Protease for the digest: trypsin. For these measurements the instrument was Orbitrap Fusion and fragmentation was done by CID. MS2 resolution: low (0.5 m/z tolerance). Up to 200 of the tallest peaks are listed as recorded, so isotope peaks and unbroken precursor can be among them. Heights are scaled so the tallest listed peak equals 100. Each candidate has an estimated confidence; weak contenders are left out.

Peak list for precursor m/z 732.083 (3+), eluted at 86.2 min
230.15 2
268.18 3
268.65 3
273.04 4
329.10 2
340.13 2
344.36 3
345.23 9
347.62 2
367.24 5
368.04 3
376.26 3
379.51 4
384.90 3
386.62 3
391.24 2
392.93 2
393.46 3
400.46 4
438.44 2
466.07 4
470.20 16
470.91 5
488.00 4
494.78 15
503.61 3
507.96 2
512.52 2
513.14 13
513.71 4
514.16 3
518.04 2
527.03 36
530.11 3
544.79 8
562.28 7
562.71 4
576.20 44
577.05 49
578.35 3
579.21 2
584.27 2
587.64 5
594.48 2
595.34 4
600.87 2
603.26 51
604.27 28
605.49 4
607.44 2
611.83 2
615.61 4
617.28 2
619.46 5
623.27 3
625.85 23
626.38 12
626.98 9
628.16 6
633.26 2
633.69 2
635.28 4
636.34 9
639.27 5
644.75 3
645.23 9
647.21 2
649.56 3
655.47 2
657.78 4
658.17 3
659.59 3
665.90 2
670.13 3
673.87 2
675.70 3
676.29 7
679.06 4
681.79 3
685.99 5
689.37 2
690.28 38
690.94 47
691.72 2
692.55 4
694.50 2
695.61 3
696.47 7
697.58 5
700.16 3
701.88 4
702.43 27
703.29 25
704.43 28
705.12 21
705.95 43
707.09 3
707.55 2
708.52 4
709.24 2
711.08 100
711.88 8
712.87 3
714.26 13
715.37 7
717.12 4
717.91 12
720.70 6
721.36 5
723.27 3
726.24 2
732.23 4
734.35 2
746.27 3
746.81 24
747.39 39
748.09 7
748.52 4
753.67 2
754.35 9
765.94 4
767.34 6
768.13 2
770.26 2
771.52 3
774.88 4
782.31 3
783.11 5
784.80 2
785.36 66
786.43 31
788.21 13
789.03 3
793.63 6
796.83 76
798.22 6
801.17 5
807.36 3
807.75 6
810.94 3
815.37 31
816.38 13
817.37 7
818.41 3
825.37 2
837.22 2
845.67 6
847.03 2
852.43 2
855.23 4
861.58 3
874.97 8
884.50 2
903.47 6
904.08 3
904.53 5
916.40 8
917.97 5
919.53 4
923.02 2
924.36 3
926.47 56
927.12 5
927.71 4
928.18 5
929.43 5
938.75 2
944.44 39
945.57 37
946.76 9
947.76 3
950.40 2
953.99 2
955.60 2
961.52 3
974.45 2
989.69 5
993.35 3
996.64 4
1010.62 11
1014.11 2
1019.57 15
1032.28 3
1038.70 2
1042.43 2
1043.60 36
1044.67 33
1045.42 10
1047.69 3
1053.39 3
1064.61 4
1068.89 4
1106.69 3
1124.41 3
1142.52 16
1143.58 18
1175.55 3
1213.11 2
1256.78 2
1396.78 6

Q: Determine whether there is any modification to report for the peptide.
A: Reportable modification: yes; a TMT 6/10/11-plex tag on the N-terminus and oxidation on M2.

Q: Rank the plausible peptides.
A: [TMT6plex]-LM[Oxidation]ASHPGLVVELVPMVTR, 0.99

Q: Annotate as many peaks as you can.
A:
| m/z | ion |
|---|---|
| 603.26 | y5 |
| 702.43 | y6 |
| 815.37 | y7 |
| 944.44 | y8 |
| 1043.60 | y9 |
| 1142.52 | y10 |
| 705.12 | y13^2 |
| 926.47 | y17^2 |
| 785.36 | b5 |
| 470.20 | b7^2 |
| 527.03 | b8^2 |
| 576.20 | b9^2 |
| 625.85 | b10^2 |
| 690.28 | b11^2 |
| 747.39 | b12^2 |
| 796.83 | b13^2 |
| 1010.62 | b17^2 |
| 786.43 | b5 13C |
| 816.38 | y7 13C |

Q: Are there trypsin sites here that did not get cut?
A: Zero.

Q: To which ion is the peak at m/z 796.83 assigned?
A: The peak at m/z 796.83 belongs to b13^2, i.e. the first 13 residues (LMASHPGLVVELV), charge 2+.